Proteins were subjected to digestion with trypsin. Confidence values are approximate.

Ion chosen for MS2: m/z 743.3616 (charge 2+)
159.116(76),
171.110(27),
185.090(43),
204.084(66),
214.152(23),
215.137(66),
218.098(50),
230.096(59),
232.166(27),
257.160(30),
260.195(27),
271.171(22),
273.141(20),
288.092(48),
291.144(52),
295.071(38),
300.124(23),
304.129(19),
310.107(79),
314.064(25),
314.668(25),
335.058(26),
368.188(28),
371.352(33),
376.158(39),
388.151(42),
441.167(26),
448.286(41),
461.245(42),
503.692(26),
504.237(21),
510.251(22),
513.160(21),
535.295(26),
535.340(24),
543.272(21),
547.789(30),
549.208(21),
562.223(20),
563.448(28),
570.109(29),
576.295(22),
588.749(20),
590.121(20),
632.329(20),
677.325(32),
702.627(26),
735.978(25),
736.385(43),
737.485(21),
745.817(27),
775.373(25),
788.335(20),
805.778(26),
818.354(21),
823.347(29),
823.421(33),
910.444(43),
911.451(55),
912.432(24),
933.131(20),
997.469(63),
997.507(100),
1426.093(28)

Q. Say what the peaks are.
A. y2 +IK 260.20, y4 +ST 448.29, y5 +S 535.30, y8 +GGS 736.39, y9 +S 823.42, y10 +S 910.44, y11 +S 997.47, b2 +GI 171.11, b7 576.30

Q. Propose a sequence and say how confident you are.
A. GIGGGFSSSGGSSSTIK 99%

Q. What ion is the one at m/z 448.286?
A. The ion y4 gives the peak at m/z 448.286; it corresponds to the last 4 residues (STIK), charge 1+.

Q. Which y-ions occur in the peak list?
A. y2, y4, y5, y8, y9, y10 and y11.

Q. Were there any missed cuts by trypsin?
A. No site was missed.

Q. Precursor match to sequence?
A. The theoretical m/z is 743.3626, which gives an error of -1.4 ppm.